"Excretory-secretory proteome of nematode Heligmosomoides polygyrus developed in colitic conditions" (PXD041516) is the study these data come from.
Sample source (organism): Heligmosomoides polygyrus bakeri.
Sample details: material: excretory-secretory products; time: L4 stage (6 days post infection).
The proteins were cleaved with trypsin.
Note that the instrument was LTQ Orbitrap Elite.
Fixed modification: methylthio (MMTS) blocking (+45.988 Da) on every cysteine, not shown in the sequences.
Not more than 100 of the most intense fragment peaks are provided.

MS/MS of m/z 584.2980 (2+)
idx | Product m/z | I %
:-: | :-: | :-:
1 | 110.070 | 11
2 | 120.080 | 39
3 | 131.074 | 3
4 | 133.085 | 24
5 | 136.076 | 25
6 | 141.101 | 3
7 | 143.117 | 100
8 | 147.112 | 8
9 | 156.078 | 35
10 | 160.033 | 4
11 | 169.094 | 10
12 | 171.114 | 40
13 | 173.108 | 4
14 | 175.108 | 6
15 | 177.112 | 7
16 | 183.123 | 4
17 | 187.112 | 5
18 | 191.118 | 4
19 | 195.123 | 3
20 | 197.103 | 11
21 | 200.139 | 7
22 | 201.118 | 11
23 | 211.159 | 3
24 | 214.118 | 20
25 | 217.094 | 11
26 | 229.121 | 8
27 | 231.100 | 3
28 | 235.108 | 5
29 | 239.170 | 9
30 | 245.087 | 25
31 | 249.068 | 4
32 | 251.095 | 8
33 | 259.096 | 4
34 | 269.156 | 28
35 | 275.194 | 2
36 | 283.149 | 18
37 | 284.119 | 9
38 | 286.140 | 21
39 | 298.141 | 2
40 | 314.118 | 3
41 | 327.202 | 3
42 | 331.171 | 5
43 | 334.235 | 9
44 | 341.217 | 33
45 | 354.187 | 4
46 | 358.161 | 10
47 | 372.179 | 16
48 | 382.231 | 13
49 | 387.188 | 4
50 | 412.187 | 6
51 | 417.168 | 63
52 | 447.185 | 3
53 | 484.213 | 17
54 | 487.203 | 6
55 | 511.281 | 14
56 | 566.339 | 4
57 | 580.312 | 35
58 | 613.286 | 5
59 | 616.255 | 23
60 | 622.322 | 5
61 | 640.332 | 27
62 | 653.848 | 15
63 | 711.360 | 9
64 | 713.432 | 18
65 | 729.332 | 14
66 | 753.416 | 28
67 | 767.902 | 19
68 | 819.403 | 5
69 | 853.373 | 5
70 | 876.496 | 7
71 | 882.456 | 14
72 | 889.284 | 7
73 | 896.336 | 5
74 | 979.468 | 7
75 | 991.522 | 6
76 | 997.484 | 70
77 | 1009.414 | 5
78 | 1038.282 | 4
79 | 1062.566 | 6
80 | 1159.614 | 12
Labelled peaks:
| m/z | ion |
|---|---|
| 156.078 | y1 |
| 640.332 | y5 |
| 753.416 | y6 |
| 882.456 | y7 |
| 997.484 | y8 |
| 171.114 | b2 |
| 286.140 | b3 |
| 622.322 | y5-18 |
| 979.468 | y8-18 |
| 143.117 | a2 |
| 358.161 | internal DEL |
| 372.179 | internal ELE |
| 487.203 | internal DELE |
| 110.070 | immonium H |
Best candidate: AVDELEEILH (prob. 99%)
Chemical formula: C51H82N12O19 | Calculated mass: 1166.5819 Da | Cleavages seen: 5 of 9 | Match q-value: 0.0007 | From protein: Immunoglobulin I-set domain protein (HPBE_LOCUS6283, A0A3P8B708) | Location: 2310-2319 | Neutral mass: 1166.581 Da | Peptide ends: one end was not made by the enzyme | Residues whose order the peaks leave open: A1-V2, E6-L9